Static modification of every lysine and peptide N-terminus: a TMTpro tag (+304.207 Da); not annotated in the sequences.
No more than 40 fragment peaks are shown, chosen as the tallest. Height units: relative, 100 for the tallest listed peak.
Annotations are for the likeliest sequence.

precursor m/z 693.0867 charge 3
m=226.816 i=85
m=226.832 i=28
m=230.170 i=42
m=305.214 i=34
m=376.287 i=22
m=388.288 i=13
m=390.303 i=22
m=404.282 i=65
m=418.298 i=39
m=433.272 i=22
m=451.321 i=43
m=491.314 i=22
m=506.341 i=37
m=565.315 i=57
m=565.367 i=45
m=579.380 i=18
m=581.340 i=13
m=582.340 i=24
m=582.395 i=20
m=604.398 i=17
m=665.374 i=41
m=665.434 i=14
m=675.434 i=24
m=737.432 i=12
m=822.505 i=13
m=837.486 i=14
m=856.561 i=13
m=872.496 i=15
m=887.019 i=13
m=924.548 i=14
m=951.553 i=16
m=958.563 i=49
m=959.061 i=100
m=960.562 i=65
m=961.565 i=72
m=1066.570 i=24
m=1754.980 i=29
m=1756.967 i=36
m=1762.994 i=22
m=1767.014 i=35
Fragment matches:
- 404.282: b(1)
- 451.321: y(1)
- 506.341: y(3)^2
- 305.214: tag ion
- 675.434: b(4)
- 1066.570: b(7)
- 376.287: a(1)
- 491.314: b(2)
- 579.380: y(2)
- 604.398: b(3)
- 951.553: b(6)
- 837.486: y(9)^2
- 822.505: b(5)
- 737.432: y(7)^2
Call: VSIAFEDKQK, probability 0.99
Modified residues: only the fixed ones
Elemental formula: C76[13C]21H160N16[15N]6O26
Calculated mass: 2076.2401 Da
Precursor error: -0.9 ppm
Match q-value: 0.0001
Protein match: Putative helicase/SNF2 family domain protein (Bd1666, Q6MMG5)
Organism: Bdellovibrio bacteriovorus
Observed mass: 2076.238 Da
Stretches of unproven order: none

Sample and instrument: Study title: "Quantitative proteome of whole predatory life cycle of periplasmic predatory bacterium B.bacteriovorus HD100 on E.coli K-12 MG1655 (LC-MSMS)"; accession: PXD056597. Sample: Bdellovibrio bacteriovorus HD100. Conditions of this sample: strain: HD100 and K-12 MG1655; material: cell pellet; genotype: wild type; medium: Ca/HEPES buffer. Enzyme used for proteolysis: trypsin. The mass spectrometer was Orbitrap Fusion Lumos.